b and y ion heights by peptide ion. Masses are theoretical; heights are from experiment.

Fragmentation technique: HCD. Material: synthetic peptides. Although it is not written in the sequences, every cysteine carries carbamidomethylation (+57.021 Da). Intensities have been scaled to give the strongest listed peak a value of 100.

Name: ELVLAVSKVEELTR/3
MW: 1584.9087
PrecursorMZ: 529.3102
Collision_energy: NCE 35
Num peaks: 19
175.1190 9 y1
243.1339 40 b2
276.1666 7 y2
342.2024 9 b3
389.2507 10 y3
437.7533 26 y7++
481.2693 62 y8++
518.2933 21 y4
530.8035 43 y9++
566.3220 100 y10++
622.8641 62 y11++
647.3359 64 y5
672.3983 25 y12++
728.9403 1 y13++
746.4043 86 y6
874.4993 22 y7
961.5313 68 y8
1060.5997 13 y9
1131.6368 12 y10

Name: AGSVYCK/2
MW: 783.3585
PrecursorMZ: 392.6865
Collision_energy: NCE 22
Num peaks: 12
129.0659 31 b2
147.1128 7 y1
216.0979 14 b3
285.1412 1 y4++
307.1435 14 y2
315.1663 3 b4
328.6573 16 y5++
357.1680 5 y6++
470.2068 100 y3
569.2752 29 y4
656.3073 57 y5
713.3287 58 y6

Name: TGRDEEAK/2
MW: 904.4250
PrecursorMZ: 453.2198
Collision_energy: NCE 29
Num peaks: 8
147.1128 57 y1
218.1499 58 y2
315.1775 3 b3
402.6960 3 y7++
430.2045 9 b4
559.2471 20 b5
688.2897 100 b6
759.3268 52 b7

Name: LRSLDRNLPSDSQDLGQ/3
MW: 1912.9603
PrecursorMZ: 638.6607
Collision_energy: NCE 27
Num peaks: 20
147.0764 24 y1
204.0979 33 y2
270.1924 1 b2
317.1819 3 y3
357.2245 1 b3
428.2434 1 b7++
432.2089 1 y4
470.3085 1 b4
484.7854 9 b8++
560.2675 1 y5
576.8278 3 b10++
585.3355 5 b5
634.3413 21 b11++
677.8573 5 b12++
741.8866 9 b13++
799.4001 100 b14++
855.9421 42 b15++
884.4528 44 b16++
946.4113 1 y9
968.5636 1 b8

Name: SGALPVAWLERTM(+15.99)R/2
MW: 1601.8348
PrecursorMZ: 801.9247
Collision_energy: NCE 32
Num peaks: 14
145.0608 12 b2
175.1190 41 y1
216.0979 100 b3
329.1819 20 b4
423.2020 4 y3
426.2347 12 b5
525.3031 9 b6
579.3032 15 y4
596.3402 12 b7
637.8373 29 y10++
782.4196 5 b8
1007.5091 5 y7
1024.5463 12 b10
1274.6674 16 y10

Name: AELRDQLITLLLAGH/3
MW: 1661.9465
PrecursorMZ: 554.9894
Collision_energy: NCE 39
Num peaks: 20
156.0768 100 y1
201.0870 14 b2
213.0982 81 y2
284.1353 73 y3
357.1825 4 b6++
397.2194 47 y4
413.7245 3 b7++
470.2665 6 b8++
470.2722 6 b4
510.3035 34 y5
520.7904 7 b9++
585.2991 17 b5
623.3875 14 y6
713.3577 72 b6
724.4352 22 y7
826.4418 81 b7
837.5193 2 y8
939.5258 10 b8
1040.5735 11 b9
1153.6576 6 b10

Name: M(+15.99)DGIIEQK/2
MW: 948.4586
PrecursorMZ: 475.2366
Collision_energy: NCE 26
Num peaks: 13
147.1128 22 y1
259.1526 2 y4++
263.0696 61 b2
275.1714 37 y2
320.0911 23 b3
404.2140 51 y3
433.1751 42 b4
517.2980 100 y4
546.2592 14 b5
630.3821 16 y5
675.3018 7 b6
687.4036 83 y6
802.4305 39 y7

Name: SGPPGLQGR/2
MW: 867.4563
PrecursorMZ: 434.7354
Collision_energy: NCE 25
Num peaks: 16
145.0608 1 b2
175.1190 1 y1
232.1404 1 y2
242.1135 5 b3
314.1823 6 y6++
339.1663 1 b4
360.1990 1 y3
362.7086 100 y7++
391.2194 3 y8++
396.1878 1 b5
473.2831 1 y4
509.2718 1 b6
530.3045 6 y5
627.3573 35 y6
637.3304 1 b7
724.4100 3 y7

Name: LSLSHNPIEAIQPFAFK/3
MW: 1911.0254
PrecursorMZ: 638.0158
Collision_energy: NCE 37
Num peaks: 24
147.1128 14 y1
183.1128 3 y3++
201.1234 19 b2
294.1812 26 y2
305.1734 3 y5++
326.6743 12 b6++
365.2183 26 y3
375.2007 7 b7++
496.2640 5 b9++
512.2867 13 y4
538.2984 7 b5
609.3395 100 y5
652.3413 76 b6
652.3539 76 b12++
737.3981 11 y6
749.3940 17 b7
850.4822 11 y7
862.4781 10 b8
921.5193 12 y8
991.5208 10 b9
1050.5619 20 y9
1062.5579 17 b10
1175.6418 3 b11
1260.6987 8 y11

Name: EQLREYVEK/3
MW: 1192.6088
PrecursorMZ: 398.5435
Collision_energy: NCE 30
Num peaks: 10
147.1128 100 y1
276.1554 52 y2
375.2238 41 y3
412.2191 92 y6++
468.7611 65 y7++
532.7904 8 y8++
538.2871 15 y4
667.3297 8 y5
819.3995 4 b6
918.4680 3 b7

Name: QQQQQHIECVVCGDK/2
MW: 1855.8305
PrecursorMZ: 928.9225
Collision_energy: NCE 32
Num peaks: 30
147.1128 16 y1
257.1244 27 b2
262.1397 13 y2
319.1612 32 y3
385.1830 15 b3
479.1919 100 y4
513.2416 6 b4
578.2603 41 y5
590.7618 3 b9++
608.7761 6 y10++
640.2960 4 b10++
641.3002 4 b5
672.8054 2 y11++
677.3287 8 y6
778.3591 9 b6
800.8640 5 y13++
837.3593 22 y7
855.8698 4 b14++
864.8932 3 y14++
891.4431 7 b7
966.4019 36 y8
1020.4857 5 b8
1079.4860 27 y9
1180.5164 4 b9
1216.5449 35 y10
1279.5848 5 b10
1344.6035 12 y11
1378.6532 5 b11
1472.6621 4 y12
1600.7206 4 y13